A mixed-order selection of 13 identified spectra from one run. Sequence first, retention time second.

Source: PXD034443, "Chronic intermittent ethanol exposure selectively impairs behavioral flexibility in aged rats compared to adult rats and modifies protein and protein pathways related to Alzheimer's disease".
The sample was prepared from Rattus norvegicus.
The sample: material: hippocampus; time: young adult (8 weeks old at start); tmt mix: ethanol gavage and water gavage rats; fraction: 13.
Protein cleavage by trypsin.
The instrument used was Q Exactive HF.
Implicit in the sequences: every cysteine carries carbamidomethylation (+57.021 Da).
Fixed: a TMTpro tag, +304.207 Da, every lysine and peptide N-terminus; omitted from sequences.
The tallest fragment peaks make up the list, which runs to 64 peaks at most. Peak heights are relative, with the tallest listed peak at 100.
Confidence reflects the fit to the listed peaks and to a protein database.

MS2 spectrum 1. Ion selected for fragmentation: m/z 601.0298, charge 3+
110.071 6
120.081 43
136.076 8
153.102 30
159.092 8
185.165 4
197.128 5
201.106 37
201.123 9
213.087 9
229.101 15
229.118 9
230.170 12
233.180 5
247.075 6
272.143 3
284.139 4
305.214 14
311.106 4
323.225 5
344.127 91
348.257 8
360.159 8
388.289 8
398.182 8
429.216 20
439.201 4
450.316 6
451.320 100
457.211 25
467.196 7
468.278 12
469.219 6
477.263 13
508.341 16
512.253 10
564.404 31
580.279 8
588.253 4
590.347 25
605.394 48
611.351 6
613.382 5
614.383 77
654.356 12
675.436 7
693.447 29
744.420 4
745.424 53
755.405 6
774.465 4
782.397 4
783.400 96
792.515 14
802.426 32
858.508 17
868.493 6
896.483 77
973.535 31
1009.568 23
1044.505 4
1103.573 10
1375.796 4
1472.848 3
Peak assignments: Y immonium at 136.076, W immonium at 159.092, tag ion at 305.214, WEL internal at 429.216, y1 at 451.320, b1 at 468.278, y2 at 564.404, b2 at 654.356, y3-H2O at 675.436, y3 at 693.447, a3 at 755.405, b3 at 783.400, y4 at 792.515, a4 at 868.493, b4 at 896.483, b5 at 1009.568
Putative peptide: YWELLVELK
Estimated confidence: very strong
Competing matches: none
Retention time: 100.8 min

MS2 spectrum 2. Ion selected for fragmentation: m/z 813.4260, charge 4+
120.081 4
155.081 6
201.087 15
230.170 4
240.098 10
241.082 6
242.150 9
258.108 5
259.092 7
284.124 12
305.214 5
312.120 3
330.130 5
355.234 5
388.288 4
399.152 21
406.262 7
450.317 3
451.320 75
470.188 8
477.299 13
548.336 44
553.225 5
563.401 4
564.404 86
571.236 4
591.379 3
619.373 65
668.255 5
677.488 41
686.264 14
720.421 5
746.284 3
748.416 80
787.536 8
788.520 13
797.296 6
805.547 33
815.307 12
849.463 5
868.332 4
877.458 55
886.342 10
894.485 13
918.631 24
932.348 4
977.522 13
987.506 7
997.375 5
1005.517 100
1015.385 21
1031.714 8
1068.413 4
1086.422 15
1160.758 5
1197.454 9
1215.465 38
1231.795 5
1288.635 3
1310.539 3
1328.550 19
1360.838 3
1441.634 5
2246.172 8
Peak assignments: PG internal at 155.081, AE internal at 201.087, EQ-H2O internal at 240.098, EE-H2O internal at 241.082, IQ internal at 242.150, EQ internal at 258.108, EE internal at 259.092, PGE internal at 284.124, tag ion at 305.214, AEE-H2O internal at 312.120, AEE internal at 330.130, IIQ internal at 355.234, PGED internal at 399.152, b1 at 406.262, y1 at 451.320, PGEDA internal at 470.188, b2 at 477.299, b3 at 548.336, y2 at 564.404, PGEDAT internal at 571.236, a4 at 591.379, b4 at 619.373, y3 at 677.488, a5 at 720.421, b5 at 748.416, y4-H2O at 787.536, y4-NH3 at 788.520, y4 at 805.547, a6 at 849.463, b6 at 877.458, y5 at 918.631, a7 at 977.522, b7-H2O at 987.506, b7 at 1005.517, y6 at 1031.714, y7 at 1160.758, y8 at 1231.795, b10 at 1288.635, y9 at 1360.838, y18 at 2246.172
Putative peptide: TAAAEEQPGEDATDEAEAEIIQLLK
Estimated confidence: very strong
Competing matches: none
Retention time: 102.1 min

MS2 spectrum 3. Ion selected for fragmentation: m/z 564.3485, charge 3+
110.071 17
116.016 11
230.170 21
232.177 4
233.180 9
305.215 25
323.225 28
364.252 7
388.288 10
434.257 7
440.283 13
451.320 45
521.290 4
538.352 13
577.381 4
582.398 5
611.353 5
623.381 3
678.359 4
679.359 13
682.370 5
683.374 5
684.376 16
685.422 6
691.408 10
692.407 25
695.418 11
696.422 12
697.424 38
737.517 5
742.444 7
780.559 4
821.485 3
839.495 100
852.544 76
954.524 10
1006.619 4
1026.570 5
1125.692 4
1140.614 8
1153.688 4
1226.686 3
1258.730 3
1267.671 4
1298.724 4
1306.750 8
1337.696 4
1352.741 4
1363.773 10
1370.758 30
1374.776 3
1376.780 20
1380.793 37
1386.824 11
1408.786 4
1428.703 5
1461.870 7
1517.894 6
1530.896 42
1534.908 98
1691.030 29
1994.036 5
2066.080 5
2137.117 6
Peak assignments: tag ion at 305.215, y1 at 451.320, y2 at 538.352, y3 at 685.422, b1 at 737.517, y4 at 742.444, y5-H2O at 821.485, y5 at 839.495, b2 at 852.544, y6 at 954.524, b4 at 1006.619, a5 at 1125.692, b5 at 1153.688, parent at 1691.030
Putative peptide: KDPGFSK
Estimated confidence: very strong
Competing matches: none
Retention time: 40.3 min

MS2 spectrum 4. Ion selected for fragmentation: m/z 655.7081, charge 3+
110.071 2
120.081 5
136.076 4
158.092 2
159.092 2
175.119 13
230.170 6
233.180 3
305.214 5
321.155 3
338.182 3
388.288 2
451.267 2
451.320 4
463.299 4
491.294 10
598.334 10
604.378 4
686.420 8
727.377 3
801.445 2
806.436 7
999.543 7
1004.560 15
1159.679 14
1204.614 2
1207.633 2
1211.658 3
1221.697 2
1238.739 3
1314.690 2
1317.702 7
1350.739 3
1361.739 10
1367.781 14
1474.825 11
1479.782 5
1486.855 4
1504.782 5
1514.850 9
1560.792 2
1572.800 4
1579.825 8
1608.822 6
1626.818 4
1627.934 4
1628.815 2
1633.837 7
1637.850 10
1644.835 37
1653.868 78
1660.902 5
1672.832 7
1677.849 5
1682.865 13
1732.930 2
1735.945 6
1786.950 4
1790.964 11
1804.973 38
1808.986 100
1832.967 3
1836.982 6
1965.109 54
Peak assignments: F immonium at 120.081, Y immonium at 136.076, y1-NH3 at 158.092, W immonium at 159.092, y1 at 175.119, tag ion at 305.214, y2-NH3 at 321.155, y2 at 338.182, y3 at 451.267, a1 at 463.299, b1 at 491.294, y4 at 598.334, b2 at 604.378, y5 at 727.377, b4 at 806.436, y6 at 1159.679, b5 at 1238.739, y8 at 1361.739, b6 at 1367.781, y9 at 1474.825, a7 at 1486.855, b7 at 1514.850, b8 at 1627.934, parent at 1965.109
Putative peptide: WISDKEFIYR
Estimated confidence: very strong
Competing matches: none
Retention time: 70.3 min

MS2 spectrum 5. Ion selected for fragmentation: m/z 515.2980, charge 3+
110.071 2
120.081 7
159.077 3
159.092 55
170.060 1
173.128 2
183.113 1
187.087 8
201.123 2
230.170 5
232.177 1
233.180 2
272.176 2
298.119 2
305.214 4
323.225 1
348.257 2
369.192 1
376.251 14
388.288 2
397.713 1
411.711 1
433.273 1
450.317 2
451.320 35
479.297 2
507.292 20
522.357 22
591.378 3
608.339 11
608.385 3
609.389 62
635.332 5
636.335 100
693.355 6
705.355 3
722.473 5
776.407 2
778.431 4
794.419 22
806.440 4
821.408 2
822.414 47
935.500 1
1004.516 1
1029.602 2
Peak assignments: SA internal at 159.077, W immonium at 159.092, IS-CO internal at 173.128, IS-H2O internal at 183.113, IS internal at 201.123, tag ion at 305.214, a1 at 348.257, b1 at 376.251, y1 at 451.320, a2 at 479.297, b2 at 507.292, y2 at 522.357, y3-H2O at 591.378, a3 at 608.339, y3 at 609.389, b3 at 636.335, y4 at 722.473, a4 at 794.419, b4 at 822.414, b5 at 935.500, b6-H2O at 1004.516
Putative peptide: AMEWISAK
Estimated confidence: very strong
Competing matches: none
Retention time: 72.0 min

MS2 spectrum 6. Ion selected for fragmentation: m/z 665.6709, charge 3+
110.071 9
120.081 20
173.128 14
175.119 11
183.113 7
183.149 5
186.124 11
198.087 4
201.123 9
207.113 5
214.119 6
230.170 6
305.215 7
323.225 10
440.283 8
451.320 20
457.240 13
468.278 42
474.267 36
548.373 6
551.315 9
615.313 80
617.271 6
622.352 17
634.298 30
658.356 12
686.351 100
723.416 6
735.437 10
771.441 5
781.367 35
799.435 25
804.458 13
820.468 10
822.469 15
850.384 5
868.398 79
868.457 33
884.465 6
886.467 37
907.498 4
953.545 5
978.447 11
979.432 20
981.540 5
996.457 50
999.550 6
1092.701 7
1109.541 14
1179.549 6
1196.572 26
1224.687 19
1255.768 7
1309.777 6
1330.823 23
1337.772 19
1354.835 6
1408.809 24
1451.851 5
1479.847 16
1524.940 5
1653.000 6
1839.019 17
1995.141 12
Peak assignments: F immonium at 120.081, LS-CO internal at 173.128, y1 at 175.119, LS-H2O internal at 183.113, LS internal at 201.123, tag ion at 305.215, a1 at 440.283, y4-NH3 at 457.240, b1 at 468.278, y4 at 474.267, b2-CH4SO at 551.315, b2 at 615.313, y5-NH3 at 617.271, b3-CH4SO at 622.352, y5 at 634.298, a3 at 658.356, b3 at 686.351, b4-CH4SO at 735.437, a4 at 771.441, y6 at 781.367, b4 at 799.435, b5-CH4SO at 822.469, y7-H2O at 850.384, y7 at 868.398, b5-H2O at 868.457, b5 at 886.467, y8-H2O at 978.447, y8-NH3 at 979.432, b6-H2O at 981.540, y8 at 996.457, b6 at 999.550, y9 at 1109.541, y10-NH3 at 1179.549, y10 at 1196.572
Putative peptide: YM[Oxidation]ALSLQSFCPTTR
Estimated confidence: very strong
Competing matches: none
Retention time: 75.9 min

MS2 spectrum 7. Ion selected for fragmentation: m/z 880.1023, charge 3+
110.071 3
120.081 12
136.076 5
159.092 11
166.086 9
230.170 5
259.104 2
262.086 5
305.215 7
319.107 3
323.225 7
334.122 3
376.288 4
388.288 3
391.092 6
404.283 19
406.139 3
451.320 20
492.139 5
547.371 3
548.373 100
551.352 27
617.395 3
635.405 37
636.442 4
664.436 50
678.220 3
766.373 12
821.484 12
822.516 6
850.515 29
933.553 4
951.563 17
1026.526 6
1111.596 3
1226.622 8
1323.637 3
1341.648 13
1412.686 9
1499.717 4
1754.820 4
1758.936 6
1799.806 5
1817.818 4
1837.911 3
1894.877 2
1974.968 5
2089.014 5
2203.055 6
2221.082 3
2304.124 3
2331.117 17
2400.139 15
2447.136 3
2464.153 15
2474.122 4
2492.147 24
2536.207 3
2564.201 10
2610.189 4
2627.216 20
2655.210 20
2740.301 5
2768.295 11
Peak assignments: F immonium at 120.081, W immonium at 159.092, SGN internal at 259.104, TC internal at 262.086, tag ion at 305.215, GNM[Oxidation] internal at 319.107, M[Oxidation]W internal at 334.122, a1 at 376.288, CDD internal at 391.092, b1 at 404.283, SGNM[Oxidation] internal at 406.139, y1 at 451.320, TCDD internal at 492.139, y2 at 548.373, b2 at 551.352, y3-H2O at 617.395, y3 at 635.405, a3 at 636.442, b3 at 664.436, y4 at 821.484, a4 at 822.516, b4 at 850.515, b5-H2O at 933.553, b5 at 951.563, b6 at 1111.596, b7 at 1226.622, b8-H2O at 1323.637, b8 at 1341.648, b9 at 1412.686, b10 at 1499.717, b13-H2O at 1799.806, b13 at 1817.818
Putative peptide: VFIWTCDDASGNM[Oxidation]WSPK
Estimated confidence: very strong
Competing matches: none
Retention time: 89.5 min

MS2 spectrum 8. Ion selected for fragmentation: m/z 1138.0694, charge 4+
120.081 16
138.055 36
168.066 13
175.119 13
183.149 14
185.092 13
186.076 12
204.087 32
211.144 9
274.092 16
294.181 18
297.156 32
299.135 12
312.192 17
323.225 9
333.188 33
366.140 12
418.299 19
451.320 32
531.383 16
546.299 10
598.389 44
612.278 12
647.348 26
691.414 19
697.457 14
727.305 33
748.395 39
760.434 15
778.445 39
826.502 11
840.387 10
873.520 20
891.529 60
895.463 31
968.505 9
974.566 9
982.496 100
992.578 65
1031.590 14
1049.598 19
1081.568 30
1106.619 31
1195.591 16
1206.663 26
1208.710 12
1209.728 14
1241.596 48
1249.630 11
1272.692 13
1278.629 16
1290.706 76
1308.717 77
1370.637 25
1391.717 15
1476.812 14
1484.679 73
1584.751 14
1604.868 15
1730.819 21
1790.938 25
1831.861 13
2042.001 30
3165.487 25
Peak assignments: F immonium at 120.081, y1 at 175.119, PL-CO internal at 183.149, PL internal at 211.144, TPL-H2O internal at 294.181, PAQ internal at 297.156, TPL internal at 312.192, y3 at 333.188, b1 at 418.299, b2 at 531.383, y5 at 546.299, PAQWE internal at 612.278, y6 at 647.348, b3 at 691.414, PAQWED internal at 727.305, y7 at 748.395, b4-H2O at 760.434, b4 at 778.445, b5-H2O at 873.520, b5 at 891.529, y8 at 895.463, b6-H2O at 974.566, y9 at 982.496, b6 at 992.578, b7-H2O at 1031.590, b7 at 1049.598, y10 at 1081.568, b8 at 1106.619, y11 at 1241.596, b10-H2O at 1290.706, b10 at 1308.717, y12 at 1370.637, b12 at 1476.812, y13 at 1484.679, b13 at 1604.868, y15 at 1730.819, b14 at 1790.938, y16 at 1831.861, y18 at 2042.001
Putative peptide: LLCSITGGTTPAQWEDITGTTPLTFVNECVSFTTNVSAR
Estimated confidence: very strong
Competing matches: none
Retention time: 105.8 min

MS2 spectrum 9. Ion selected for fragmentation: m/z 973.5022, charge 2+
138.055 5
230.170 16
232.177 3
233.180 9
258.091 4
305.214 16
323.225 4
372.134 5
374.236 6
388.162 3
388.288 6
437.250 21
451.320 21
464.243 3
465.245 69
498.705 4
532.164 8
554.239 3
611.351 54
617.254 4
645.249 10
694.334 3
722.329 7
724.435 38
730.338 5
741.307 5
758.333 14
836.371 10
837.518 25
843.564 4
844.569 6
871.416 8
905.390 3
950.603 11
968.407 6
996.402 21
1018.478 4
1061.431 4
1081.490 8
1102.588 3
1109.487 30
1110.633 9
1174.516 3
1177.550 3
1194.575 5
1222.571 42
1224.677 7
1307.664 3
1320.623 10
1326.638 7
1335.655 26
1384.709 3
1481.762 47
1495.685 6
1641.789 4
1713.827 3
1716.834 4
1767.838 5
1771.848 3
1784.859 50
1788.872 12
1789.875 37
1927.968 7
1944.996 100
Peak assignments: PC internal at 258.091, tag ion at 305.214, PCN internal at 372.134, NCL internal at 388.162, a1 at 437.250, y1 at 451.320, b1 at 465.245, PCNC internal at 532.164, y2 at 611.351, PCNCL internal at 645.249, a3 at 694.334, b3 at 722.329, y3 at 724.435, PCNCLL internal at 758.333, b4 at 836.371, y4 at 837.518, y5 at 950.603, a5 at 968.407, b5 at 996.402, a6 at 1081.490, b6 at 1109.487, y6 at 1110.633, a7 at 1194.575, b7 at 1222.571, y7 at 1224.677, a8 at 1307.664, b8 at 1335.655, y8 at 1384.709, y9 at 1481.762, b9 at 1495.685
Putative peptide: CPCNCLLICK
Estimated confidence: very strong
Competing matches: none
Retention time: 64.5 min

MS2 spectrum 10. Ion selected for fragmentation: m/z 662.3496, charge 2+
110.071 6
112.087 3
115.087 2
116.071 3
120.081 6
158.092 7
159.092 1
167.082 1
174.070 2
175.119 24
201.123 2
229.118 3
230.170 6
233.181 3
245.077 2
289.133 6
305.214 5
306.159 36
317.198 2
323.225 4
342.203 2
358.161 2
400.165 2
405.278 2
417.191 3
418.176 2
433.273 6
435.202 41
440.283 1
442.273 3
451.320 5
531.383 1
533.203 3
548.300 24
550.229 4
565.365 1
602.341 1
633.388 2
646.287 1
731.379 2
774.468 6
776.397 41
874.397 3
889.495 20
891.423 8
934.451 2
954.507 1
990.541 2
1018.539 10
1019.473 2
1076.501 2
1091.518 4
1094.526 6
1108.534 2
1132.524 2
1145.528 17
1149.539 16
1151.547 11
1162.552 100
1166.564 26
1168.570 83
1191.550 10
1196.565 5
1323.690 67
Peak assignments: R-NH3 immonium at 112.087, y1-NH3 at 158.092, y1 at 175.119, y2-NH3 at 289.133, tag ion at 305.214, y2 at 306.159, DIL internal at 342.203, LDE internal at 358.161, a1 at 405.278, y3-H2O at 417.191, y3-NH3 at 418.176, b1 at 433.273, y3 at 435.202, y4-NH3 at 533.203, b2 at 548.300, y4 at 550.229, a3 at 633.388, y5-NH3 at 646.287, b4 at 774.468, y6 at 776.397, y7-NH3 at 874.397, b5 at 889.495, y7 at 891.423, a6 at 990.541, b6 at 1018.539, parent at 1323.690
Putative peptide: QDILDEMR
Estimated confidence: very strong
Competing matches: none
Retention time: 62.1 min

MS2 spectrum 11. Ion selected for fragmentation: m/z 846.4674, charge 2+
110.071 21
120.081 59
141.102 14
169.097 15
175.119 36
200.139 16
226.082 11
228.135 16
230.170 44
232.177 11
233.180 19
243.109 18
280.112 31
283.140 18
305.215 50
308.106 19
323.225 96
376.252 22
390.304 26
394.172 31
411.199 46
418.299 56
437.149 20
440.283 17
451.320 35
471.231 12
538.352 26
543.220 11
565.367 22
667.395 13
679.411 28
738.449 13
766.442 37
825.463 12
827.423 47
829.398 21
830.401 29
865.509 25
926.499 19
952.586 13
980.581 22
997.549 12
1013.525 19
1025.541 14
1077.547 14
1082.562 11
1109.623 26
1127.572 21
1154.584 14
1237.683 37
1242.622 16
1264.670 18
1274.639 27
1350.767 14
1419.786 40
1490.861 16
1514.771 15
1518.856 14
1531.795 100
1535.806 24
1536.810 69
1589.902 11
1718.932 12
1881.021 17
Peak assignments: F immonium at 120.081, tag ion at 305.215, a1 at 390.304, b1 at 418.299, y1 at 451.320, y2 at 538.352, b2 at 565.367, y3 at 667.395, b3 at 679.411, a4 at 738.449, b4 at 766.442, y4 at 827.423, b5 at 865.509, y5 at 926.499, a6 at 997.549, y6 at 1013.525, b6 at 1025.541, y7 at 1127.572, b7 at 1154.584, y8 at 1274.639
Putative peptide: LFNSVCESK
Estimated confidence: very strong
Competing matches: none
Retention time: 63.5 min

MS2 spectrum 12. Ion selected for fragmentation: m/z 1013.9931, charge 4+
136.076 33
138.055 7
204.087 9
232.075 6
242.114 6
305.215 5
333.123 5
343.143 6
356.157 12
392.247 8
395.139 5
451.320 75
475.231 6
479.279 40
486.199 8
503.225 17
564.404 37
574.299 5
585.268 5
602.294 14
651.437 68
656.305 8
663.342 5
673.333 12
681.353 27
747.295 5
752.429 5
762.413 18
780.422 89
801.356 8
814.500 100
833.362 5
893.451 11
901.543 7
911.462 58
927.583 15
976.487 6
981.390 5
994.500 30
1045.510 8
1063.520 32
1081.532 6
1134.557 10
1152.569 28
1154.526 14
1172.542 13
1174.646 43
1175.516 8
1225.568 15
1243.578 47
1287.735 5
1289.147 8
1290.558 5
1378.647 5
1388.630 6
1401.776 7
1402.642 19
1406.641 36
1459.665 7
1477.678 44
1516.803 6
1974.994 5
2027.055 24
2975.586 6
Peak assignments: Y immonium at 136.076, CA internal at 232.075, PSG internal at 242.114, tag ion at 305.215, TCA internal at 333.123, PSGN internal at 356.157, b1 at 392.247, CAY internal at 395.139, y1 at 451.320, b2 at 479.279, PSGNF internal at 503.225, y2 at 564.404, PSGNFV internal at 602.294, y3 at 651.437, b3-H2O at 663.342, b3 at 681.353, a4 at 752.429, b4-H2O at 762.413, b4 at 780.422, y4 at 814.500, b5-H2O at 893.451, b5 at 911.462, y5 at 927.583, b6-H2O at 994.500, b7-H2O at 1154.526, b7 at 1172.542, y7 at 1174.646, b8-H2O at 1225.568, b8 at 1243.578, y8 at 1287.735, a9 at 1378.647, b9-H2O at 1388.630, y9 at 1401.776, b9 at 1406.641, b10-H2O at 1459.665, b10 at 1477.678, y10 at 1516.803, y15 at 1974.994
Putative peptide: SSW[Oxidation]VMTCAYAPSGNFVACGGLDNICSIYSLK
Estimated confidence: very strong
Competing matches: none
Retention time: 98.2 min

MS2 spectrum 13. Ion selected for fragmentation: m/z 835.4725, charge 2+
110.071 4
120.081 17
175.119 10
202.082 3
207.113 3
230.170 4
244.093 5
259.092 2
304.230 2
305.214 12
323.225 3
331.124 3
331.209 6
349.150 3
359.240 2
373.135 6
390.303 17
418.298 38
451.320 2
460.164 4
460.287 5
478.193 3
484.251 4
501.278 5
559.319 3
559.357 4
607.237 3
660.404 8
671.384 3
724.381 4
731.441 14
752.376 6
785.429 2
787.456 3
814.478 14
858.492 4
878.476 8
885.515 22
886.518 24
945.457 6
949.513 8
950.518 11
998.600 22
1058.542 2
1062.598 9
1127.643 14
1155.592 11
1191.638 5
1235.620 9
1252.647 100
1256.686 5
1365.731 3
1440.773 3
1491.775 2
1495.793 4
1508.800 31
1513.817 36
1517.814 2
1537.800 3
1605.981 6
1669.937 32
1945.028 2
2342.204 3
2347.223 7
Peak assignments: y1 at 175.119, tag ion at 305.214, a1 at 390.303, b1 at 418.298, y4-NH3 at 484.251, y4 at 501.278, y6 at 671.384, y7 at 785.429, b5 at 885.515, b5+i at 886.518, y8 at 945.457, y9 at 1058.542, y10 at 1155.592, y11-NH3 at 1235.620, y11 at 1252.647, parent at 1669.937
Putative peptide: LPPICNGLPTQR
Estimated confidence: very strong
Competing matches: none
Retention time: 67.1 min